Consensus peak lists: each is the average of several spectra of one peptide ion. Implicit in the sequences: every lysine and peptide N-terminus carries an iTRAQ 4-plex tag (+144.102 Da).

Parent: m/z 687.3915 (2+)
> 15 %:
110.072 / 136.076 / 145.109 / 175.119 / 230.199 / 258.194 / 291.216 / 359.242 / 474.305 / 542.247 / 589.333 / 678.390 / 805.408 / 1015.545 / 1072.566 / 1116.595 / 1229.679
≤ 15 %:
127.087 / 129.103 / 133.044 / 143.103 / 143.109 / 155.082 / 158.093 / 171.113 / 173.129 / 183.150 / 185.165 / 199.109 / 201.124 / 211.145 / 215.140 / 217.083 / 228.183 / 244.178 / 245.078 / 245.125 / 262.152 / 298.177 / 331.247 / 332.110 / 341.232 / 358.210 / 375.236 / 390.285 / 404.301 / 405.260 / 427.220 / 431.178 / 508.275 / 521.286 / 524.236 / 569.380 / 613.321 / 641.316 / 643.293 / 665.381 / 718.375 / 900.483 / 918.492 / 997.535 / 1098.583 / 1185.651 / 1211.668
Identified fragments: y9 at 1015.545; whole tag at 145.109; y4 at 474.305; y1 at 175.119; b1 at 258.194; y10 at 1116.595; a1 at 230.199; y7 at 805.408; b2 at 359.242; y5 at 589.333; int PLSED at 542.247; p-H2O^2+ at 678.390; int PL-CO at 183.150; y8 at 918.492; b7 at 900.483; y2-NH3 at 245.125; int PL at 211.145; y2 at 262.152; y1-NH3 at 158.093; int PLSEDV at 641.316; int SED at 332.110; y3 at 375.236; int LS at 201.124; y6 at 718.375; y9^2+ at 508.275; int SEDV at 431.178; b4 at 569.380; y9-H2O at 997.535; int TP at 199.109; a2 at 331.247; int PLS at 298.177; int LS-CO at 173.129; b2-H2O at 341.232; y3-NH3 at 358.210; int PLSE at 427.220; int TP-CO at 171.113; int SE at 217.083; y10-H2O at 1098.583; int ED at 245.078
Ranked matches:
* LTPLSEDVISR (0.99)
Mods: only the fixed ones; Calculated monoisotopic mass: 1372.7684 Da; Bond coverage: 10 of 10

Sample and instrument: The sample under study is from Plasmodium falciparum. MS/MS fragmentation: HCD.